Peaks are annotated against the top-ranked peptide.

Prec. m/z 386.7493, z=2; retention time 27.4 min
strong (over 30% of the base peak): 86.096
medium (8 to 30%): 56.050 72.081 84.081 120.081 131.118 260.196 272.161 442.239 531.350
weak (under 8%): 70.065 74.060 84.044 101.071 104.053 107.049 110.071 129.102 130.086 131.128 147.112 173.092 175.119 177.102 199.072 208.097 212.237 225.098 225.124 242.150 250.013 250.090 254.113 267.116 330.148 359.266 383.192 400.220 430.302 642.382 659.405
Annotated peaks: immonium V (72.081) | immonium T (74.060) | immonium Q-NH3 (84.044) | immonium K-NH3 (84.081) | immonium L/I (86.096) | immonium Q (101.071) | y1-H2O (129.102) | y1-NH3 (130.086) | y1 (147.112) | int(TA) (173.092) | b2-NH3 (225.124) | b2 (242.150) | y2 (260.196) | int(TAV) (272.161) | y3 (359.266) | int(QTAV) (400.220) | y4 (430.302) | y5 (531.350) | y6-NH3 (642.382) | y6 (659.405)
Proposed peptide: LQTAVLK, 99%
Mods: none; Molecular formula: C35H65N9O10; Explained intensity: 64%; Bonds covered: 6 of 6; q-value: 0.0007; Protein match: Caldesmon (CALD1, Q05682); Position in protein: 428-434; Precursor neutral mass: 771.484 Da

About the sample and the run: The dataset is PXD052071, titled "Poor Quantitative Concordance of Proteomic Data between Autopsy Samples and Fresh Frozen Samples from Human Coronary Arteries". The sample is from Homo sapiens. Sample conditions: material: left anterior descending coronary artery, distal segment. The protein sample was treated with trypsin for digestion. Fragmentation was carried out by HCD, with Q Exactive HF as the instrument.